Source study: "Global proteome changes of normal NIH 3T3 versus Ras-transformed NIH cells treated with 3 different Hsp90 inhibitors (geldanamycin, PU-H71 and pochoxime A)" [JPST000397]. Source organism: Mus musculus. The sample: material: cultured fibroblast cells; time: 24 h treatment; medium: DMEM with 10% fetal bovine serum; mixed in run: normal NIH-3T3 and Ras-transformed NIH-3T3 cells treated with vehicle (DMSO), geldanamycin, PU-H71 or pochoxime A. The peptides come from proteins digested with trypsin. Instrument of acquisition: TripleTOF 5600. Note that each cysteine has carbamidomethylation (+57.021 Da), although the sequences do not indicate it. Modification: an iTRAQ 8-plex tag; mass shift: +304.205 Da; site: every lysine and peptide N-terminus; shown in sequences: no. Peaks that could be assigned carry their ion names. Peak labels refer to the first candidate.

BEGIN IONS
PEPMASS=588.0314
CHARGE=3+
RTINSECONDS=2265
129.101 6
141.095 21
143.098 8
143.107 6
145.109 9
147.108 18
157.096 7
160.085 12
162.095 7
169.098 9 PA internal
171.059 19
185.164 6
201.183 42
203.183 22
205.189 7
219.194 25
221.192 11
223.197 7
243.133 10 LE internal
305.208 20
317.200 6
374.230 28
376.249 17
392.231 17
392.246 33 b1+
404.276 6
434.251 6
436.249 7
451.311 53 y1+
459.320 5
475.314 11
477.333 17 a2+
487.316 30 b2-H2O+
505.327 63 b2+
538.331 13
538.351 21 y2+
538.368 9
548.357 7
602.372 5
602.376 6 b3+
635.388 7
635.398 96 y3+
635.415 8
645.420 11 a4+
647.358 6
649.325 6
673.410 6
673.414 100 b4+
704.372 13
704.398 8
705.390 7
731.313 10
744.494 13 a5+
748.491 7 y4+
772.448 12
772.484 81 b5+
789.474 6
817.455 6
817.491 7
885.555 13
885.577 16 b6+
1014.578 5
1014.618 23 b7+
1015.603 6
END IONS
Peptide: SIPAVLEIPSK 99%
Modifications: only the fixed ones
Elemental formula: C67[13C]14H140N18[15N]2O22
Calculated mass: 1761.0861 Da
Cleavages seen: 10 of 10
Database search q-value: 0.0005
Protein: V-type proton ATPase subunit F (Atp6v1f, Q9D1K2)
Measured neutral mass: 1761.072 Da